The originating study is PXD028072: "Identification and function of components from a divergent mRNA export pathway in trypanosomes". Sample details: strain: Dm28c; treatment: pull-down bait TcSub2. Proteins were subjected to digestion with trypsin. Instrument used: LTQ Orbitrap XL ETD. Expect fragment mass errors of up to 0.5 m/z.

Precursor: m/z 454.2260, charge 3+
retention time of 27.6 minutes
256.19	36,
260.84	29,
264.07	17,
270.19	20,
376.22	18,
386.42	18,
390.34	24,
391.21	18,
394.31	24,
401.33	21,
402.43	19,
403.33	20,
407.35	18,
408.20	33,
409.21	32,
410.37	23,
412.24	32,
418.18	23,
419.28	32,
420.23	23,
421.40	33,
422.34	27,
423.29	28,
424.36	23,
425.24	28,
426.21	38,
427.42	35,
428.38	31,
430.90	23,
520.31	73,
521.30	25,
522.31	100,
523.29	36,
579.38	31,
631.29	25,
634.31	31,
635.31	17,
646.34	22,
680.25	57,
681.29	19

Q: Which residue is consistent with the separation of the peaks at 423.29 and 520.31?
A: The interval measures 97.02 and matches proline (P), residue mass 97.05.

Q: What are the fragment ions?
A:
mz,ion
520.31,y4
421.40,b7 2+
634.31,y5
260.84,y4 2+
423.29,y3
521.30,y4 M+1
270.19,b4 2+
376.22,b3
635.31,y5 M+1

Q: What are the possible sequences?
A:
- HHTYSTNPYIK, probability 98%

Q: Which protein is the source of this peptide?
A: Large ribosomal subunit protein eL18 (RPL18, Q4DZP2), residues 17 to 27 (shared; other genes: 2).

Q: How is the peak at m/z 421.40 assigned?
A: m/z 421.40 is labelled b7 2+, which refers to the first 7 residues (HHTYSTN), charge 2+.

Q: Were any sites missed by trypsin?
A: It has none.